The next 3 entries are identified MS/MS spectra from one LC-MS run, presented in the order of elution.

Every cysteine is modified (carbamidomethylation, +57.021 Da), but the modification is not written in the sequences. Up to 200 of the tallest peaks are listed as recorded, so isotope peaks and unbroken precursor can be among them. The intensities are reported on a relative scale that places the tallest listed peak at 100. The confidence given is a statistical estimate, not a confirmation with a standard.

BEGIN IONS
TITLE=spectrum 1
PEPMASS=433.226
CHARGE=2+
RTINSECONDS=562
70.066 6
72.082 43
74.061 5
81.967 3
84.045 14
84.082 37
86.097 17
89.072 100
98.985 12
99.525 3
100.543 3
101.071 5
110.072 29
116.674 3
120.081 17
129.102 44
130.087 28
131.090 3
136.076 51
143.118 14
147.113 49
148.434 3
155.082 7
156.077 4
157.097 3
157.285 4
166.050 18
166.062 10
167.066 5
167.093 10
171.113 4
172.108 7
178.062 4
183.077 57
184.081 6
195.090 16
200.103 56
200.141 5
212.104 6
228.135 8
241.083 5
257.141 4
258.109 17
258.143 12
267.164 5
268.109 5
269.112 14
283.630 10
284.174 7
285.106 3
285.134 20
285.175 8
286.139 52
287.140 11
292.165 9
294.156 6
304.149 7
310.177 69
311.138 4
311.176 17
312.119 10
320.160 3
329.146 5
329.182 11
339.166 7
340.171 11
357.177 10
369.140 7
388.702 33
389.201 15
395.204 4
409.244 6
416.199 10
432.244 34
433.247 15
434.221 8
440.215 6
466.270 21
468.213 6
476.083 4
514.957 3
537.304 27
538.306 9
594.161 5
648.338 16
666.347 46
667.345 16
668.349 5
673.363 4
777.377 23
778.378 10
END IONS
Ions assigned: y1 +K at 147.113; y2 +Y at 310.177; y3 +V at 409.244; y4 +G at 466.270; y5 +A at 537.304; y6 +E at 666.347; b2 +AQ at 200.103; b3 +E at 329.146; y1-H2O at 129.102; y1-NH3 at 130.087; y2-H2O at 292.165; y6-H2O at 648.338; y7-NH3 at 777.377; y7-H2O++ at 388.702; b2-NH3 at 183.077; b3-H2O at 311.138; b3-NH3 at 312.119; a2 at 172.108; int(GV) at 157.097; int(AGV) at 228.135; int(QE) at 258.109; int(GVY) at 320.160; int(EAGV) at 357.177; V immonium at 72.082; E-H2O immonium at 84.045; K-NH3 immonium at 84.082; Q immonium at 101.071; Y immonium at 136.076; y1-NH3 isotope at 131.090; b2-NH3 isotope at 184.081; y7-H2O++ isotope at 389.201; y5 isotope at 538.306; y6 isotope at 667.345; y6 2nd isotope at 668.349; y7-NH3 isotope at 778.378
Peptide candidates:
#1 AQEAGVYK, confident, 99%

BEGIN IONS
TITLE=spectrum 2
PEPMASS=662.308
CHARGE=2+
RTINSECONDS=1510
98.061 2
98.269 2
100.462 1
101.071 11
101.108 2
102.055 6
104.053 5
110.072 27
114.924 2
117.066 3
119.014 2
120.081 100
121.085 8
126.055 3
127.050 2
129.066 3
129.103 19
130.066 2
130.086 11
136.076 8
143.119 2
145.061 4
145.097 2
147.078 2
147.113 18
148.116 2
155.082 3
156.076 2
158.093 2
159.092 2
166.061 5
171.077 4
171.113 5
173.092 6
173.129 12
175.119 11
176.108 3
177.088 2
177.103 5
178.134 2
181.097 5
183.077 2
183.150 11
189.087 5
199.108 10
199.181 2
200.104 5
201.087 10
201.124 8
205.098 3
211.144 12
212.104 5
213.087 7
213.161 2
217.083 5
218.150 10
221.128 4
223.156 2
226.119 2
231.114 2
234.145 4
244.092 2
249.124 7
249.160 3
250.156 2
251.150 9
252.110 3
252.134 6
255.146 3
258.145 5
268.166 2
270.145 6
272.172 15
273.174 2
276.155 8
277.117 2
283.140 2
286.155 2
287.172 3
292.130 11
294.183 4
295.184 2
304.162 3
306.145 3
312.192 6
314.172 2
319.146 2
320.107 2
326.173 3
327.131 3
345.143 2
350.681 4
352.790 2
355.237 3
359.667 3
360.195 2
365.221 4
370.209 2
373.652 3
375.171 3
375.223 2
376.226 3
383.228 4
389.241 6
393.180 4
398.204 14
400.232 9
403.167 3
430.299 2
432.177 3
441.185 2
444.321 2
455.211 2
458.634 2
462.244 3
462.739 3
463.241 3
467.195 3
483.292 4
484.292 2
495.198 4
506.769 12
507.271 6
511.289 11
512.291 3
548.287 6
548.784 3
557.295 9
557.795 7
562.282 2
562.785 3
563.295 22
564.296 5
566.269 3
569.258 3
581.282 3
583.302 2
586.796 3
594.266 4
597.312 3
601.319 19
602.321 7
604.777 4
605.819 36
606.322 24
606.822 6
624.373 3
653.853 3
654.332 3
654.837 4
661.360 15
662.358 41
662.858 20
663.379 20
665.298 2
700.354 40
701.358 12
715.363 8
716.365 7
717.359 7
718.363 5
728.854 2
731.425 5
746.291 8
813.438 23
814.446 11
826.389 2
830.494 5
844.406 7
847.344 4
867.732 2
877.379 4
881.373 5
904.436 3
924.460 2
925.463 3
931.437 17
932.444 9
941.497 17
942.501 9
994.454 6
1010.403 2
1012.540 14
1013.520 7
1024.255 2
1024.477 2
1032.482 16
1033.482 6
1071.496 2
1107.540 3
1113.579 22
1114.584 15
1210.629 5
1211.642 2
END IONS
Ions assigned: y1 +K at 147.113; y2 +E at 276.155; y3 +I at 389.241; y5 +PD at 601.319; y6 +N at 715.363; y7 +E at 844.406; y8 +S at 931.437; y9 +T at 1032.482; b2 +SG at 145.061; b3 +F at 292.130; b4 +T at 393.180; y1-H2O at 129.103; y1-NH3 at 130.086; y2-H2O at 258.145; y5-H2O at 583.302; y7-H2O at 826.389; y10-H2O++ at 581.282; b2-H2O at 127.050; b4-H2O at 375.171; a2 at 117.066; int(GFT) at 306.145; int(PDI) at 326.173; int(NPD) at 327.131; int(TSEN) at 432.177; int(PDIE) at 455.211; K immonium at 101.108; E immonium at 102.055; F immonium at 120.081; F immonium isotope at 121.085; y1 isotope at 148.116; y5 isotope at 602.321; y6 isotope at 716.365; y8 isotope at 932.444; y9 isotope at 1033.482
Peptide candidates:
#1 SGFTSENPDIEK, confident, 99%
Likely also present: LPTAQIHYQPR (2+), giving y1 at 175.119; b2 at 211.144; y2 at 272.172; b3 at 312.192; b4 at 383.228; y3 at 400.232; b5 at 511.289; y4 at 563.295; b6 at 624.373; y5 at 700.354; y6 at 813.438; y7 at 941.497; y8 at 1012.540; y9 at 1113.579; y10 at 1210.629

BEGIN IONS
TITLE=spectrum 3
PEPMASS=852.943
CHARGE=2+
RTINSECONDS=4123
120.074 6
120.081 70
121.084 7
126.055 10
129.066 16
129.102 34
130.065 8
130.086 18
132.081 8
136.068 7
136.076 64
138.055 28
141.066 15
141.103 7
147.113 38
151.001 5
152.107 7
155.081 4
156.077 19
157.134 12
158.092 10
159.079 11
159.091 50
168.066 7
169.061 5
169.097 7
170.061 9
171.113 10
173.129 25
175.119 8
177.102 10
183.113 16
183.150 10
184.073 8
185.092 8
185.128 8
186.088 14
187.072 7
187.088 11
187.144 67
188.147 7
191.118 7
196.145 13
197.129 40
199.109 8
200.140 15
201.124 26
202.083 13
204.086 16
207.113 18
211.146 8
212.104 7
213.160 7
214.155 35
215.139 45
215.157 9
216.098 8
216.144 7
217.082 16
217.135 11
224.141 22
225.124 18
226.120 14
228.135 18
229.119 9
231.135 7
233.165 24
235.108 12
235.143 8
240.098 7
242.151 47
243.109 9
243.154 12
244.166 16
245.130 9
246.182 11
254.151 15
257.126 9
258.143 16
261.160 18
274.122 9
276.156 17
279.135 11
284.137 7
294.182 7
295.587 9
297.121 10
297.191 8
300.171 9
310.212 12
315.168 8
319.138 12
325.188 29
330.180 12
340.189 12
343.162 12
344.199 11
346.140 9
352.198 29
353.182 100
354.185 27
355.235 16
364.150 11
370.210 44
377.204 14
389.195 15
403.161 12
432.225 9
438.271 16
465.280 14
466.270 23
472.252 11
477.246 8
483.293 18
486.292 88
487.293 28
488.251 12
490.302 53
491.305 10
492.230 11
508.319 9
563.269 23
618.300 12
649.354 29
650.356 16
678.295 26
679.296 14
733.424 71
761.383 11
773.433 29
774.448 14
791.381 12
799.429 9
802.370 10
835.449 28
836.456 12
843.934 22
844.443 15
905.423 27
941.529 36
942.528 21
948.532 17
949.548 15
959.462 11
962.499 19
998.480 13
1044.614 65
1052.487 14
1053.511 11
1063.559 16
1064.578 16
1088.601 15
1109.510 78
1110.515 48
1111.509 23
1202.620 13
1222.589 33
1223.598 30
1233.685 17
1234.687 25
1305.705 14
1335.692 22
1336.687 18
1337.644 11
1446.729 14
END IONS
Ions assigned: y1 +K at 147.113; y2 +E at 276.156; y3 +T at 377.204; y4 +D at 492.230; y5 +A at 563.269; y6 +D at 678.295; y7 +I at 791.381; y8 +N at 905.423; y9 +F at 1052.487; y10 +G at 1109.510; y11 +L at 1222.589; y12 +L at 1335.692; b2 +QL at 242.151; b3 +Q at 370.210; b4 +L at 483.293; y1-H2O at 129.102; y1-NH3 at 130.086; y2-H2O at 258.143; b2-H2O at 224.141; b2-NH3 at 225.124; b3-H2O at 352.198; b3-NH3 at 353.182; b4-H2O at 465.280; b4-NH3 at 466.270; a2 at 214.155; parent-H2O++ at 843.934; int(GFN) at 319.138; int(NID) at 343.162; int(LQL) at 355.235; int(LGFN) at 432.225; F immonium at 120.081; F immonium isotope at 121.084; a2 isotope at 215.157; b2 isotope at 243.154; b3-NH3 isotope at 354.185; y6 isotope at 679.296; parent-H2O++ isotope at 844.443; y10 isotope at 1110.515; y10 2nd isotope at 1111.509; y11 isotope at 1223.598; y12 isotope at 1336.687
Peptide candidates:
#1 QLQLLGFNIDADTEK, confident, 99%

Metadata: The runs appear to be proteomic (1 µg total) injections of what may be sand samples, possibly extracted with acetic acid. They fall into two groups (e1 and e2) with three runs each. Proteins were proteolysed with trypsin. The peptide ions were fragmented by HCD.